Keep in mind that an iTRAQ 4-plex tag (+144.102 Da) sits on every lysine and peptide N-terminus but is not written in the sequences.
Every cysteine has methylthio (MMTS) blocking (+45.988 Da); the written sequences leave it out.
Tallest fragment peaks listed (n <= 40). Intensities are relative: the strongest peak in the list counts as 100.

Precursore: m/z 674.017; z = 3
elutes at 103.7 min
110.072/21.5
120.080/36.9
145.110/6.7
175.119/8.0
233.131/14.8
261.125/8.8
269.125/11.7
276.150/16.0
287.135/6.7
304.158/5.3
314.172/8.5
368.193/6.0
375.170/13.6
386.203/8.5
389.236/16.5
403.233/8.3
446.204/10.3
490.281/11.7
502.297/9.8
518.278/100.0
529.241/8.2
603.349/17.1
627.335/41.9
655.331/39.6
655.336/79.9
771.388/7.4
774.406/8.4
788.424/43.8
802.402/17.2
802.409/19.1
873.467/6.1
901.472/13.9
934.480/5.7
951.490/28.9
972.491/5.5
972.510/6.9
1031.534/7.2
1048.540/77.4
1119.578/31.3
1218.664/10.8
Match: MLEHFVAPYNATVVER
Posterior probability: 0.99
Modifications: only the fixed ones
Elemental formula: C89[13C]3H142N23[15N]O25S
Intensity explained: 78%
Protein match: Glutamyl-tRNA(Gln) amidotransferase subunit A (gatA, A0A2W1K098)
Position in protein: 94-109
Species: Acidithiobacillus ferrooxidans
Precursor neutral mass: 2019.029 Da
Ion assignments: 518.278: b3+ | 655.336: b4+ | 1048.540: y9+ | 788.424: y7+ | 120.080: F immonium | 1119.578: y10+ | 951.490: y8+ | 110.072: H immonium | 802.402: b5+ | 603.349: y5+ | 389.236: b2+ | 276.150: b1+ | 233.131: internal-PY-CO | 901.472: b6+ | 490.281: a3+ | 1218.664: y11+ | 446.204: internal-APYN | 502.297: y4+ | 261.125: internal-PY | 386.203: y3-NH3+ | 774.406: a5+ | 403.233: y3+ | 175.119: y1+ | 771.388: y7-NH3+ | 972.510: b7+ | 287.135: y2-NH3+ | 145.110: cleaved tag | 304.158: y2+

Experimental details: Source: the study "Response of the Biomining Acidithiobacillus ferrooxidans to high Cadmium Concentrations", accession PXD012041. In terms of species, the sample is from Acidithiobacillus ferrooxidans ATCC 53993. Sample conditions: strain: ATCC 53993; material: cells; itraq mix: control (114), adapted to 100 mM CdSO4 (115), 60 min shock in 75 mM CdSO4 (116). Digestion protease: trypsin. Analysis was carried out on TripleTOF 5600.